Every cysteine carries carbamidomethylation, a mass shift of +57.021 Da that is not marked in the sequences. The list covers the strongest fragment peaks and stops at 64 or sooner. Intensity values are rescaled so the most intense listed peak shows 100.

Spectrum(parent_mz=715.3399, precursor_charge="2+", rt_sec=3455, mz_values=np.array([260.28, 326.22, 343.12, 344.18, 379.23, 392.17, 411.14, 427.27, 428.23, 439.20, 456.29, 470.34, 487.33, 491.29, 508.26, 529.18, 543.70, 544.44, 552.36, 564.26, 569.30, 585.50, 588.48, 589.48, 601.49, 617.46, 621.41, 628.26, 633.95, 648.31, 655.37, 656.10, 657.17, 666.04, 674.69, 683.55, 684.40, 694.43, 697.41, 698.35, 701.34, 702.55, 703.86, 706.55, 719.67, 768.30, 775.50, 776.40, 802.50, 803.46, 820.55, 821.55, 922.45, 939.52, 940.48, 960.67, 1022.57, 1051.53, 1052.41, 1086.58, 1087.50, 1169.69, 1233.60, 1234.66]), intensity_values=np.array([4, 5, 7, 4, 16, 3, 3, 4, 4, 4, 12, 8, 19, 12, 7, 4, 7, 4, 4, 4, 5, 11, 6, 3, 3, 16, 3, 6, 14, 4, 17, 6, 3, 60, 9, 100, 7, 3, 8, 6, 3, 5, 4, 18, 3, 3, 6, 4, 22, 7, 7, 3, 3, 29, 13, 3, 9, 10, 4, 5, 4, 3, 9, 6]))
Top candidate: VPFM(ox)HFFEGFR
Posterior probability: 99%
Mods: oxidation on M4
Chemical formula: C70H92N16O15S
Mass error: +0.3 ppm
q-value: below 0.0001
Source protein: Pyruvate-flavodoxin oxidoreductase (L860_08700, A0A9X5R0A4)
Species: Cutibacterium granulosum
Order not shown by the fragments: G9-R11
Identified fragments: 326.22 b3-H2O | 379.23 y3 | 470.34 y7^2+ | 491.29 b4 | 508.26 y4 | 617.46 y9^2+ | 628.26 b5 | 655.37 y5 | 666.04 y10^2+ | 706.55 parent-H2O^2+ | 775.50 b6 | 776.40 b6 isotope | 802.50 y6 | 803.46 y6 isotope | 939.52 y7 | 940.48 y7 isotope | 1051.53 b8 | 1052.41 b8 isotope | 1086.58 y8 | 1233.60 y9 | 1234.66 y9 isotope

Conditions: organism=Cutibacterium granulosum DSM 20700. For digestion, trypsin was used. Acquisition: CID on Orbitrap Fusion Lumos. Fragment m/z values are accurate only to about 0.5.